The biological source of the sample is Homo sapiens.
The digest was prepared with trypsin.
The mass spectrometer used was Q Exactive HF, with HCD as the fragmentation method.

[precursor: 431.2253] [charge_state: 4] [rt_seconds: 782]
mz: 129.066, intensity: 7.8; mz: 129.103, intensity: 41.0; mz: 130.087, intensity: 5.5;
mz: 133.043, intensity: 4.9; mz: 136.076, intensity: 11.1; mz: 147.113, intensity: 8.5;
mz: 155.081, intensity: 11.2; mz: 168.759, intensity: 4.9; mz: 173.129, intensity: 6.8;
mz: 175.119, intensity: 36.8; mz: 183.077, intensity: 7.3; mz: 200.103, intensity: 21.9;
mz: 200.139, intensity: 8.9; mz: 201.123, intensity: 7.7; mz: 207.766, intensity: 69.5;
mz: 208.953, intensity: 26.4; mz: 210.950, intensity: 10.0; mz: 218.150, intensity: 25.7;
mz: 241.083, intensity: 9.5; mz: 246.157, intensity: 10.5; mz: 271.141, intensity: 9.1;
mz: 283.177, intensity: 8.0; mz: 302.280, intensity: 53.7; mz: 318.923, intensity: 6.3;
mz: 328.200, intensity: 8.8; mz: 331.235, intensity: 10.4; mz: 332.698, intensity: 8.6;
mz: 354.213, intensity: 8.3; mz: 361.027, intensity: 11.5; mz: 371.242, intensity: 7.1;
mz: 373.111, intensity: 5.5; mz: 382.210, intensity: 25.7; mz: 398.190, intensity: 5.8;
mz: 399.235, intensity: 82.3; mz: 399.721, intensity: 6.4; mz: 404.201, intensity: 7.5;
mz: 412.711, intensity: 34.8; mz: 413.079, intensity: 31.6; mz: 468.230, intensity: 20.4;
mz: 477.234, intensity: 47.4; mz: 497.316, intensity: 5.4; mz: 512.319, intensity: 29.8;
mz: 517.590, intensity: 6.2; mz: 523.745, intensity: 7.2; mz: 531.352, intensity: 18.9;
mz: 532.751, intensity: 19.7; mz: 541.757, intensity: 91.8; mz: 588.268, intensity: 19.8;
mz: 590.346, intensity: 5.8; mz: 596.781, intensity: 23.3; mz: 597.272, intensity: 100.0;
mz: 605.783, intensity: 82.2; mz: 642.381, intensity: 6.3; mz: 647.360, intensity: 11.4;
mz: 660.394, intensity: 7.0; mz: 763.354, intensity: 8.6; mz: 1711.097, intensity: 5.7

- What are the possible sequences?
  KAQALQEEC(cam)GYLRR
Confidence: 99%

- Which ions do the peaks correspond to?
  y9-NH3++ at 597.27, y8++ at 541.76, b4 at 399.24, y9++ at 605.78, y7++ at 477.23, y1 at 175.12, y6++ at 412.71, b5 at 512.32, b4-NH3 at 382.21, y9-H2O++ at 596.78, AQ internal at 200.10, y7-H2O++ at 468.23, y8-H2O++ at 532.75, y5-NH3 at 647.36, imm Y at 136.08, AQA internal at 271.14, b2 at 200.14, b3 at 328.20, y5++ at 332.70, a4 at 371.24, y4-NH3 at 590.35, imm C(cam) at 133.04

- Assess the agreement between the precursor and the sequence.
  Against the calculated m/z of 431.2242, the error is +2.4 ppm.

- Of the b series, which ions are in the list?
  b2, b3, b4 and b5.

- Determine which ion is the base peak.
  At m/z 597.272: y9-NH3++, corresponding to the last 9 residues (QEECGYLRR), charge 2+ after loss of ammonia.

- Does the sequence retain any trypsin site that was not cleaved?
  Yes; the enzyme missed 2, after K1 and R13.